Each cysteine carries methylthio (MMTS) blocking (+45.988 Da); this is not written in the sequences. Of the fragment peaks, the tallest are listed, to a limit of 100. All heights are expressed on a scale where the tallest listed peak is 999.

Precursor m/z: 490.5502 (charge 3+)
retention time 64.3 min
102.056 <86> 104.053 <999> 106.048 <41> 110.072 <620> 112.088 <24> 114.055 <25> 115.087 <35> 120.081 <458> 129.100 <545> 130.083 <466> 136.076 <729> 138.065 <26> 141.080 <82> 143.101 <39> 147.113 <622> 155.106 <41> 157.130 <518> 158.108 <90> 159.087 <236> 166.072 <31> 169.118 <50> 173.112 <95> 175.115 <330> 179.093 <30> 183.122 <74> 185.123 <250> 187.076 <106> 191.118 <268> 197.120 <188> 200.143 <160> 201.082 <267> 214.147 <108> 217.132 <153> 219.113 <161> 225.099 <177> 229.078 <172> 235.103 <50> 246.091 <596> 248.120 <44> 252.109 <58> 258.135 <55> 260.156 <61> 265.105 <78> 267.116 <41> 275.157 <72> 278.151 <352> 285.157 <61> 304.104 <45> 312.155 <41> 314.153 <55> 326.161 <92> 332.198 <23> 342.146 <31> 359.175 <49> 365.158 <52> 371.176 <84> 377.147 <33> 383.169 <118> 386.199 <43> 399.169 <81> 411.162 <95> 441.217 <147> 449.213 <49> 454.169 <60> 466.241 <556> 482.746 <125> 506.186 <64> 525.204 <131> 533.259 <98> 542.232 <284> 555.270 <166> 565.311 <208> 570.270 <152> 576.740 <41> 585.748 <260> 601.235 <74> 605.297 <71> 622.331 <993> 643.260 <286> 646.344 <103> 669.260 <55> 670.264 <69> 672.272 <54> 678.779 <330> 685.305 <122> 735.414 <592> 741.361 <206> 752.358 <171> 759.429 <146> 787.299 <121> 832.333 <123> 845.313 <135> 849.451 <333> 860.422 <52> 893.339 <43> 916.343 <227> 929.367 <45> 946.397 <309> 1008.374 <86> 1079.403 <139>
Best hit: LADSHNFDEYMK
ID confidence: 0.99
PTMs: none; Species: Gallus gallus; Observed mass: 1468.629 Da; Stretches of unproven order: N6-E9
Fragment annotation: imm. E at 102.056 | imm. M at 104.053 | imm. H at 110.072 | imm. F at 120.081 | imm. Y at 136.076 | y1 at 147.113 | y2 at 278.151 | internal NFD at 377.147 | internal ADSH at 411.162 | y3 at 441.217 | internal DSHN at 454.169 | internal NFDE at 506.186 | y8^2 at 542.232 | y9-H2O^2 at 576.740 | y9^2 at 585.748 | y10^2 at 643.260 | y11-NH3^2 at 670.264 | y11^2 at 678.779 | y7-NH3 at 929.367 | y7 at 946.397
Further peaks fit a co-eluting peptide: MNLGVGAYR (2+, m/z 490.75): b2 at 246.091 | b3 at 359.175 | y4 at 466.241 | y5 at 565.311 | y6 at 622.331 | y7 at 735.414

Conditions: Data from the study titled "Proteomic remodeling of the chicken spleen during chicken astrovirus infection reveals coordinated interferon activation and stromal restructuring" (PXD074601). The sample analysed here came from Gallus gallus. Proteins were subjected to digestion with trypsin. Data were collected on Q Exactive.